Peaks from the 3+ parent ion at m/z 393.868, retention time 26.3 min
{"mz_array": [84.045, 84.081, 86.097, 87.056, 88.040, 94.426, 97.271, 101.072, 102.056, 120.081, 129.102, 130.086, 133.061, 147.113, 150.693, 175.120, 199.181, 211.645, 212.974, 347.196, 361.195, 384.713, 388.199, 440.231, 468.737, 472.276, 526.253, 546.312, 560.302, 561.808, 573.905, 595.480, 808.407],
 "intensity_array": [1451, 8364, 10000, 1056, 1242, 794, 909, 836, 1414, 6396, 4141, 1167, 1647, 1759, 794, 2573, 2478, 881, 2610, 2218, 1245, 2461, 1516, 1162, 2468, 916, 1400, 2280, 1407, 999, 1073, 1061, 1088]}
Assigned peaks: imm K-NH3 at 84.081 | imm F at 120.081 | y1 at 175.120 | y8(2+) at 468.737 | y4 at 546.312 | y5(2+) at 347.196 | precursor-NH3(3+) at 388.199 | y9(2+) at 526.253 | y2 at 361.195 | imm D at 88.040 | y7(2+) at 440.231 | y6 at 808.407
Candidates, best first:
1. KDGADFGKWR	0.99
Molecular formula: C53H78N16O15; Theoretical neutral mass: 1178.5833 Da; From protein: Fructose-bisphosphate aldolase B (ALDOB, Q3T0S5); Location: 140-149

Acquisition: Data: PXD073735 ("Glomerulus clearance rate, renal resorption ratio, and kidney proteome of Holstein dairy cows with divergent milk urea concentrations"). Organism of origin: Bos taurus. The sample: strain: German Holstein; material: kidney cortex and medulla; medium: total mixed ration, 15% crude protein. Protease for the digest: trypsin. MS/MS acquired on Q Exactive HF.